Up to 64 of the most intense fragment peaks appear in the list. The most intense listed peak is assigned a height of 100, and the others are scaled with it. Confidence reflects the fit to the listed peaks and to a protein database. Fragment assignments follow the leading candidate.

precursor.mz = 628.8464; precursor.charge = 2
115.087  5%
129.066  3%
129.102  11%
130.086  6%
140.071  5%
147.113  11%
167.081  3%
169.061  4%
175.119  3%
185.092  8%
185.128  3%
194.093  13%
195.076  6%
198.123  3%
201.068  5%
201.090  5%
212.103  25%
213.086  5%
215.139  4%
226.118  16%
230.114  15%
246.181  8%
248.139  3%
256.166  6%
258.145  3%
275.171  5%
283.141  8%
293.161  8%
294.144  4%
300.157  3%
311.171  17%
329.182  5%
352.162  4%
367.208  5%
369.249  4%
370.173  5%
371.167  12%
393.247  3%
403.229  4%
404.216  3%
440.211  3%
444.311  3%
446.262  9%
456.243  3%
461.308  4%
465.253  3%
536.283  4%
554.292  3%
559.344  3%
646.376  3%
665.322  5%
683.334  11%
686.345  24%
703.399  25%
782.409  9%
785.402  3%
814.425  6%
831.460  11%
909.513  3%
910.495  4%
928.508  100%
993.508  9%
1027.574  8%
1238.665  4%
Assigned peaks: [(147.113, "y1 +K"), (246.181, "y2 +V"), (446.262, "y4 +AE"), (559.344, "y5 +I"), (646.376, "y6 +S"), (703.399, "y7 +G"), (831.460, "y8 +Q"), (928.508, "y9 +P"), (1027.574, "y10 +V"), (230.114, "b2 +QT"), (329.182, "b3 +V"), (554.292, "b5 +PQ"), (129.102, "y1-H2O"), (130.086, "y1-NH3"), (814.425, "y8-NH3"), (910.495, "y9-H2O"), (456.243, "y9-NH3^2"), (212.103, "b2-H2O"), (213.086, "b2-NH3"), (311.171, "b3-H2O"), (536.283, "b5-H2O"), (993.508, "b10-H2O"), (185.128, "int IA"), (198.123, "int PQ-CO"), (226.118, "int PQ"), (258.145, "int GSI"), (283.141, "int PQG"), (300.157, "int AEV"), (370.173, "int PQGS")]
Candidates, best first:
1. QTVPQGSIAEVK | 99%
Formula: C54H93N15O19
Calculated monoisotopic mass: 1255.6772 Da
Precursor error: +0.8 ppm
Share of listed intensity explained: 63%
Bonds covered: 9 of 11
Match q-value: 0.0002
Protein match: Basement membrane-specific heparan sulfate proteoglycan core protein isoform X32 (LOC409722, A0A7M7MMJ1)
Protein positions: 2587-2598
Protein's organism: Apis mellifera
Stretches of unproven order: Q1-T2, A9-E10

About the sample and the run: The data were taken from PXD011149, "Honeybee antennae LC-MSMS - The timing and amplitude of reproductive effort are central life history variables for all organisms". Sample from Apis mellifera. Digested with trypsin. Tandem mass spectra were obtained on Q Exactive.